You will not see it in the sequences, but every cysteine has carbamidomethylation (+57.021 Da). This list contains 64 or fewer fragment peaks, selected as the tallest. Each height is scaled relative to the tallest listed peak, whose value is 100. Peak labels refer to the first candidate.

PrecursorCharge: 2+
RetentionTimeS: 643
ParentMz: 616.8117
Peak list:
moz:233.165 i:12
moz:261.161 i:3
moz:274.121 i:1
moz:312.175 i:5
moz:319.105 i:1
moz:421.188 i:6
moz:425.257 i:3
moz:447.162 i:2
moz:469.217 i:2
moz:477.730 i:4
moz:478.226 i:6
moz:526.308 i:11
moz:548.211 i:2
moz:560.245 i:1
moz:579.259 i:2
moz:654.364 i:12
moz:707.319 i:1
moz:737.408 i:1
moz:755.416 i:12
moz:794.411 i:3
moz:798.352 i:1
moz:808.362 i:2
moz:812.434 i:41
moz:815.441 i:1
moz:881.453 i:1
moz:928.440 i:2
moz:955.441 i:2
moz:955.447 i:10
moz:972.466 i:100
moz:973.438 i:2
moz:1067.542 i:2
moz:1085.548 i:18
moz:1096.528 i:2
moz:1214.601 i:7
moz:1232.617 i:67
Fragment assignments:
  312.175 y2 +HR
  425.257 y3 +L
  526.308 y4 +T
  654.364 y5 +Q
  755.416 y6 +T
  812.434 y7 +G
  972.466 y8 +C
  1085.548 y9 +I
  261.161 b2 +FI
  421.188 b3 +C
  579.259 b5 +GT
  707.319 b6 +Q
  808.362 b7 +T
  737.408 y6-H2O
  955.441 y8-NH3
  477.730 y8-H2O++
  478.226 y8-NH3++
  1067.542 y9-H2O
  233.165 a2
  1232.617 precursor
  274.121 int IC
  319.105 int CGT
  447.162 int CGTQ
Leading candidate: FICGTQTLHR [99%]
Theoretical neutral mass: 1231.6132 Da; Precursor error: -3.5 ppm; Explained intensity: 90%; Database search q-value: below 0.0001; Protein: 2-amino-3-ketobutyrate coenzyme A ligase (kbl, B2ULD3); Residues: 82-91; Organism: Akkermansia muciniphila

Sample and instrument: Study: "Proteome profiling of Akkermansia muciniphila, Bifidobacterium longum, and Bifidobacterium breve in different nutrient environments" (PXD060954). The biological material was derived from Akkermansia muciniphila ATCC BAA-835. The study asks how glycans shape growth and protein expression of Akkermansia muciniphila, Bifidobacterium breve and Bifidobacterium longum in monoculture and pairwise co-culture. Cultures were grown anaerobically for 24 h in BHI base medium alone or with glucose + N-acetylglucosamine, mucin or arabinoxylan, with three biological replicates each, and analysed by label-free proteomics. Recorded for this sample: strain: ATCC BAA-835; treatment: monoculture; medium: BHI base medium; material: cell pellet; time: 24 h. Enzyme: trypsin. MS used: timsTOF Pro.